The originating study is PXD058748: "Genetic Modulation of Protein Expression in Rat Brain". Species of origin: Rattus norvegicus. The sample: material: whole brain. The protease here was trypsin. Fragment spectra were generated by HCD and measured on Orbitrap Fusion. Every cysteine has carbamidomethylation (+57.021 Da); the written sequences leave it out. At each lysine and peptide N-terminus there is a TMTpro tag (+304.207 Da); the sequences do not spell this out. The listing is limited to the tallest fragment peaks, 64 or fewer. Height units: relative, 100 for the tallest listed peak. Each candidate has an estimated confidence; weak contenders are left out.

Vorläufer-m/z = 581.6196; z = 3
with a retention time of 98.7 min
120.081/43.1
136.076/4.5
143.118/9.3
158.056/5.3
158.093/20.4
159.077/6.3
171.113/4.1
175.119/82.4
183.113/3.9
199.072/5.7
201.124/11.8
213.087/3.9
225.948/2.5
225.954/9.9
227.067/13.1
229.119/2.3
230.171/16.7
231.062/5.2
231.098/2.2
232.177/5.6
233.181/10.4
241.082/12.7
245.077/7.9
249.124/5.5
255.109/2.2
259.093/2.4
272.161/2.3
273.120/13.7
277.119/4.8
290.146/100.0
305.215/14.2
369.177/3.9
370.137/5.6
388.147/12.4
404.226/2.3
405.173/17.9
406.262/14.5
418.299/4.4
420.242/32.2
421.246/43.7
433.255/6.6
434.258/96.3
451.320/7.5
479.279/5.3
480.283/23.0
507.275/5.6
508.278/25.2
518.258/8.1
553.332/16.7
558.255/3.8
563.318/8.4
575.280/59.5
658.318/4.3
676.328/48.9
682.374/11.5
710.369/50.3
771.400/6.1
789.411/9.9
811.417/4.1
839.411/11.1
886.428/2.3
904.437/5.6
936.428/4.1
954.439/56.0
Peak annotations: 120.081 [imm F], 143.118 [internal GI-CO], 158.093 [y1-NH3], 159.077 [internal TG], 171.113 [internal GI], 175.119 [y1], 201.124 [internal DL-CO], 227.067 [internal ED-H2O], 229.119 [internal DL], 231.062 [internal DD], 231.098 [internal EE-CO], 241.082 [internal EE-H2O], 245.077 [internal ED], 249.124 [internal FE-CO], 259.093 [internal EE], 272.161 [internal LTG], 273.120 [y2-NH3], 277.119 [internal FE], 290.146 [y2], 305.215 [tag ion], 388.147 [y3-NH3], 405.173 [y3], 406.262 [a1], 434.258 [b1], 518.258 [y4], 553.332 [a2], 558.255 [y5-NH3], 563.318 [b2-H2O], 575.280 [y5], 658.318 [y6-H2O], 676.328 [y6], 682.374 [a3], 710.369 [b3], 771.400 [y7-H2O], 789.411 [y7], 811.417 [a4], 839.411 [b4], 886.428 [y8-H2O], 904.437 [y8], 936.428 [b5-H2O], 954.439 [b5]
Likeliest peptide: EFEEDLTGIDDR
Confidence: very high
Molecular formula: C68[13C]7H116N16[15N]2O29 | Calculated monoisotopic mass: 1741.8331 Da | Precursor mass error: +2.2 ppm | Share of listed intensity explained: 78% | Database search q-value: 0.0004 | Protein match: Retinol-binding protein 1 (Rbp1, P02696) | Protein positions: 70-81